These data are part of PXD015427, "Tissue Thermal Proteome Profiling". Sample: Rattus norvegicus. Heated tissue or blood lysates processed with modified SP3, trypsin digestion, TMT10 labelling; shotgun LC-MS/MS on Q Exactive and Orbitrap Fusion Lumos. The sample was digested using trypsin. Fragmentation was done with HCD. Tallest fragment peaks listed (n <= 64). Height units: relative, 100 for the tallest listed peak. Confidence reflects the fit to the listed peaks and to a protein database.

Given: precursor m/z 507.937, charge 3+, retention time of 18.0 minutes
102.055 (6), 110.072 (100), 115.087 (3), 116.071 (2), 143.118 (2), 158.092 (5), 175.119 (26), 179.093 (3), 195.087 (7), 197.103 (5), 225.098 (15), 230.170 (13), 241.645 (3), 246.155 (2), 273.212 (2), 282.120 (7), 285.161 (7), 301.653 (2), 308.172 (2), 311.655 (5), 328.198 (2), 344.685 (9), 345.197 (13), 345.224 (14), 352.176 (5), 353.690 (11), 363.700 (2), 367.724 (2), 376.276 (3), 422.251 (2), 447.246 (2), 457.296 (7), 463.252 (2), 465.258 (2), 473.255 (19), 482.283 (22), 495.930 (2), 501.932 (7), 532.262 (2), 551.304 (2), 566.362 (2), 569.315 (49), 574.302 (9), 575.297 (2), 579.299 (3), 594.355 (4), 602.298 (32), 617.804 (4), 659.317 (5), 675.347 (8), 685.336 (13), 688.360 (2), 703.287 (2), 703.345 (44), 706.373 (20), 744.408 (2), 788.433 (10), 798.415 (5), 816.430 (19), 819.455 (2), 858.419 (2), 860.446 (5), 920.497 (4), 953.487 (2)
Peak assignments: [(175.119, "y1"), (345.224, "y3"), (482.283, "y4"), (241.645, "y4^2"), (569.315, "y5"), (285.161, "y5^2"), (706.373, "y6"), (353.690, "y6^2"), (819.455, "y7"), (920.497, "y8"), (345.197, "b1"), (473.255, "b2"), (602.298, "b3"), (703.345, "b4"), (816.430, "b5"), (953.487, "b6"), (617.804, "b9^2"), (158.092, "y1-NH3"), (328.198, "y3-NH3"), (465.258, "y4-NH3"), (551.304, "y5-H2O"), (688.360, "y6-H2O"), (344.685, "y6-H2O^2"), (685.336, "b4-H2O"), (798.415, "b5-H2O"), (574.302, "a3"), (675.347, "a4"), (788.433, "a5"), (501.932, "precursor-H2O^3"), (195.087, "internal HG"), (197.103, "internal HS-CO"), (225.098, "internal HS"), (282.120, "internal SHG"), (308.172, "internal HGI"), (102.055, "Imm-E"), (110.072, "Imm-H"), (230.170, "whole tag")]
Proposed peptide: [+229.1629]-DQETLHSHGIR, firm
Formula: C61[13C]4H105N20[15N]O21; Backbone bonds with an ion: 10 of 10; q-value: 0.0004; Organism: Rattus norvegicus; Order not fixed by the main ion series: none